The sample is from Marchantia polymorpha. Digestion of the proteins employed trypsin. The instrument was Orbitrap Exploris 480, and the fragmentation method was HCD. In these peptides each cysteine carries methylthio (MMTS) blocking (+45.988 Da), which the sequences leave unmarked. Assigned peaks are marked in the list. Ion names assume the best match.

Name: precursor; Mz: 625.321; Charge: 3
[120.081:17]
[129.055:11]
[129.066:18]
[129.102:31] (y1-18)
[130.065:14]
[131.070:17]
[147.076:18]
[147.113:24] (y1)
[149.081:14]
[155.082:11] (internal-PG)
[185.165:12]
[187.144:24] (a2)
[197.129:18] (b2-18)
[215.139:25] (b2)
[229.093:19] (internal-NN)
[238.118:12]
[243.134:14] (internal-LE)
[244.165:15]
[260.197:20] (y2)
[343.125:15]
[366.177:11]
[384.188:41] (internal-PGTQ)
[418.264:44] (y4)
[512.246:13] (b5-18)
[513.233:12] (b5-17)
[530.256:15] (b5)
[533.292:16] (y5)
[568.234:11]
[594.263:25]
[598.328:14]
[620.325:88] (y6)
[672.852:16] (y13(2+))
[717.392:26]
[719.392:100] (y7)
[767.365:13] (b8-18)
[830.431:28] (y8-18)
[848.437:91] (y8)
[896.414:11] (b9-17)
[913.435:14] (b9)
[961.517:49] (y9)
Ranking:
1. LTNNSPGTQLEVSDGTLK 99%
Mods: none | Formula: C78H132N22O31 | Calculated mass: 1872.9429 Da | Explained intensity: 75% | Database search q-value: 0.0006 | Protein match: Uncharacterized protein (AXG93_773s1860, A0A176WCI0) | Residues: 85-102 | Cleavage: one end was not made by the enzyme